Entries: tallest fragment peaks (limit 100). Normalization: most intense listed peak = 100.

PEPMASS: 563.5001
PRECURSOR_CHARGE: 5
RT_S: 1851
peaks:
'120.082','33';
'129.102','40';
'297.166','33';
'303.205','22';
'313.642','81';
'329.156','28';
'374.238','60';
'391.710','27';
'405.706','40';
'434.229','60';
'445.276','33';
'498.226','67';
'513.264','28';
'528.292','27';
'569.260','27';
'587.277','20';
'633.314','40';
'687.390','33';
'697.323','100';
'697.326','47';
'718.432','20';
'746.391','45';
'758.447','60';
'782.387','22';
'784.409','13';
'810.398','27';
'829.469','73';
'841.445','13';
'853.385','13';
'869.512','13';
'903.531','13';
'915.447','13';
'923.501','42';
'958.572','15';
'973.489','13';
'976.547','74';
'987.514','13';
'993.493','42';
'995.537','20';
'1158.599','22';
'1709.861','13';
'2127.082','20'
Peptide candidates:
- RM[Oxidation]GHAGAIIAGGKGTADEKFAALEAAGVK (98%)
Modified residues: oxidation on M2; Elemental formula: C121H201N37O38S; Error: -0.5 ppm; Bond coverage: 14 of 28; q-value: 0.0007; Species: Escherichia coli; Precursor neutral mass: 2812.464 Da; Stretches of unproven order: R1-H4, A10-E18, L23-E24, G27-K29
Annotation:
303.205 → y3+
374.238 → y4+
445.276 → y5+
758.447 → y8+
829.469 → y9+
976.547 → y10+
498.226 → b4+
569.260 → b5+
313.642 → b6++
697.323 → b7+
810.398 → b8+
405.706 → b8++
923.501 → b9+
1709.861 → b18+
2127.082 → b22+
129.102 → y1-H2O+
297.166 → b3-CH4SO+
434.229 → b4-CH4SO+
782.387 → b17-NH3++
120.082 → imm. F

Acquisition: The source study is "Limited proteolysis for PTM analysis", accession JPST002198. Proteolysis was carried out with trypsin. Measured on TripleTOF 5600.